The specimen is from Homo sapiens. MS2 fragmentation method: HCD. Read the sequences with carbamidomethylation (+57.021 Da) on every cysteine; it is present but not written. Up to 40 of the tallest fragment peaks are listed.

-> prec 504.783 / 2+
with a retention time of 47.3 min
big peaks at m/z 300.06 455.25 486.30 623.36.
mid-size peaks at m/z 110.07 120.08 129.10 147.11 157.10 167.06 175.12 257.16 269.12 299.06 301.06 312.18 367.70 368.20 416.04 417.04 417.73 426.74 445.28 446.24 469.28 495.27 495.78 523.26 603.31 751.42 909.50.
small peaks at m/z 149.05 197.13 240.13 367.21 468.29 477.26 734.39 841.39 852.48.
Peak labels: y4+ 486.30; y5+ 623.36; y8++ 455.25; y1+ 175.12; a5+ 495.27; immonium H 110.07; precursor-H2O++ 495.78; b5+ 523.26; y6+ 751.42; y5++ 312.18; y7++ 426.74; b8++ 417.73; a2+ 129.10; y8+ 909.50; b4-H2O+ 368.20; y8-H2O++ 446.24; b2+ 157.10; y6-NH3++ 367.70; y4-NH3+ 469.28; y7+ 852.48; y6-H2O++ 367.21; b3-H2O+ 240.13; y6-NH3+ 734.39; y4-H2O+ 468.29
Assignment: VGTQHPTLR
Reliability: 0.99
Chemical formula: C43H73N15O13
Theoretical neutral mass: 1007.5512 Da
Protein's organism: Homo sapiens
Order not fixed by the main ion series: P6-L8